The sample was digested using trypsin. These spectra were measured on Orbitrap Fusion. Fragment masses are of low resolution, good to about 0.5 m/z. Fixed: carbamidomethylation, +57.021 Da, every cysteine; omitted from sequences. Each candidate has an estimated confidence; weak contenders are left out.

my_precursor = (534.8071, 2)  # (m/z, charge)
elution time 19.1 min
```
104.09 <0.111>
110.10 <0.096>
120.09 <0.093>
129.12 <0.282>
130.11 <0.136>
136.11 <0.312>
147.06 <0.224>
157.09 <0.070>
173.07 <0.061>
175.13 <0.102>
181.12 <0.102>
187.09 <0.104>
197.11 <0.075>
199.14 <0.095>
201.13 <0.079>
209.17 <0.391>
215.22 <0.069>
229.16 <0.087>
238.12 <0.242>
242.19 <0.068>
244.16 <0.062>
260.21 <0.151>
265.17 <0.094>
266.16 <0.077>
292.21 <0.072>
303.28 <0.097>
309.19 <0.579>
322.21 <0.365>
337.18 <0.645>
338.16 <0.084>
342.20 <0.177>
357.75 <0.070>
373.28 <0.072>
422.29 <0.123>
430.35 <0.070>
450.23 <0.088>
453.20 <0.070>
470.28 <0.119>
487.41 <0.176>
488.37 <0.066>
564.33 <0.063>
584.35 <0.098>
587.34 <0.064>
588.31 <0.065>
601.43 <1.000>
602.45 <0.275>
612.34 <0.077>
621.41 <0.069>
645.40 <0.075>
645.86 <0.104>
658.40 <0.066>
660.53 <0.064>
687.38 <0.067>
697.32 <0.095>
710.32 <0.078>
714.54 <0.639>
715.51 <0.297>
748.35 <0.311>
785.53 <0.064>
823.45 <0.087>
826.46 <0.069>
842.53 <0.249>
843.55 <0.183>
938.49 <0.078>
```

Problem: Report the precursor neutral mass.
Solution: Mass (neutral) 1067.600 Da, computed as (m/z − 1.00728) × 2.

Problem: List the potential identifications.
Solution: EPGAINGGLLK (99%)

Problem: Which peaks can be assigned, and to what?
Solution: y1-H2O (129.12), y1 (147.06), a2 (199.14), b2-H2O (209.17), y2-H2O (242.19), y5²⁺ (244.16), y2 (260.21), b4-H2O (337.18), y7²⁺ (357.75), y3 (373.28), y4 (430.35), b5-H2O (450.23), y5-NH3 or y10²⁺ (470.28), y5 (487.41), y5+i (488.37), b6-H2O (564.33), y6-NH3 (584.35), y6 (601.43), y6+i (602.45), b7-H2O (621.41), y7 (714.54), y7+i (715.51), y8 (785.53), y9 (842.53)

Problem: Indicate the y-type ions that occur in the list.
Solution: y1, y2, y3, y4, y5, y6, y7, y8 and y9.

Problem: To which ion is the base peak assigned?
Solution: That peak, m/z 601.43, is y6: the last 6 residues (NGGLLK), charge 1+.